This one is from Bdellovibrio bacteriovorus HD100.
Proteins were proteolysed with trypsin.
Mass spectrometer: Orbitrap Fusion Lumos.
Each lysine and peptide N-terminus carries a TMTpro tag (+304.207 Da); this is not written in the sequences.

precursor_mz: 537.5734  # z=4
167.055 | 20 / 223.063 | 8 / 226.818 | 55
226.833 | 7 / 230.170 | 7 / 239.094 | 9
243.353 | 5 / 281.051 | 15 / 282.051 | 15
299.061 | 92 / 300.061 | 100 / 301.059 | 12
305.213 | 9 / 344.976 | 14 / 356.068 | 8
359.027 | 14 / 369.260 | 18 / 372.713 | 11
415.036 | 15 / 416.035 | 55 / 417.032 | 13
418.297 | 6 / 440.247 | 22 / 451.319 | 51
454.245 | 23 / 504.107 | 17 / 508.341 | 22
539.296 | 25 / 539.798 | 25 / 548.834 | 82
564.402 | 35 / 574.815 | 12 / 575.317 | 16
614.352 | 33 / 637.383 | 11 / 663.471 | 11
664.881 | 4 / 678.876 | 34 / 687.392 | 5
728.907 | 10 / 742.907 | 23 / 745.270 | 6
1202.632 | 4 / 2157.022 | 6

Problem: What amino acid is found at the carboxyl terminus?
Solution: Lysine, written K.

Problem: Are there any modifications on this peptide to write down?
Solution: No, there is none to report.

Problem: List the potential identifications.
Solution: KPFDMEQVLK (0.99)

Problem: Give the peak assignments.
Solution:
* 451.319 = y1
* 564.402 = y2
* 663.471 = y3
* 369.260 = b1^2+
* 548.834 = b4^2+
* 614.352 = b5^2+
* 678.876 = b6^2+
* 742.907 = b7^2+
* 574.815 = y7-18^2+
* 305.213 = tag ion
* 575.317 = y7-18^2+ isotope

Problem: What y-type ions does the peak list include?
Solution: y1, y2 and y3.